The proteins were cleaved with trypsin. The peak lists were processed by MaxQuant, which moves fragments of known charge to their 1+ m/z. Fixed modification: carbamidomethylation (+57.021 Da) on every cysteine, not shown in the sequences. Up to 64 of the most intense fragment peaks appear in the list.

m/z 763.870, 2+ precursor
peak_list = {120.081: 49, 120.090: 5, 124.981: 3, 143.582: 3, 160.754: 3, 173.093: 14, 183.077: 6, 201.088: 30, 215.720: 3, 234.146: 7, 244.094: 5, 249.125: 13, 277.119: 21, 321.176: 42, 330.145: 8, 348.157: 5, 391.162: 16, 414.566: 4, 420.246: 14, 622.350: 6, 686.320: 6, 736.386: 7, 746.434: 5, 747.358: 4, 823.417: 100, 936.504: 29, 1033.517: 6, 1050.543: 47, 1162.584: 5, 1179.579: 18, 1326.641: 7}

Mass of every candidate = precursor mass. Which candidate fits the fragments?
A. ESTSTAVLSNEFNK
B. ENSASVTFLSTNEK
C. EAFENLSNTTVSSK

C fits best.

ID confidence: 99%
Ion assignments: y2 (234.146), y3 (321.176), y4 (420.246), y6 (622.350), y7 (736.386), y8 (823.417), y9 (936.504), y10 (1050.543), y11 (1179.579), y12 (1326.641), b2 (201.088), b3 (348.157), y10-NH3 (1033.517), b2-H2O (183.077), b3-H2O (330.145), b6-H2O (686.320), a2 (173.093), int. EN (244.094), int. FE-CO (249.125), int. FE (277.119), int. FEN (391.162), Imm-F (120.081)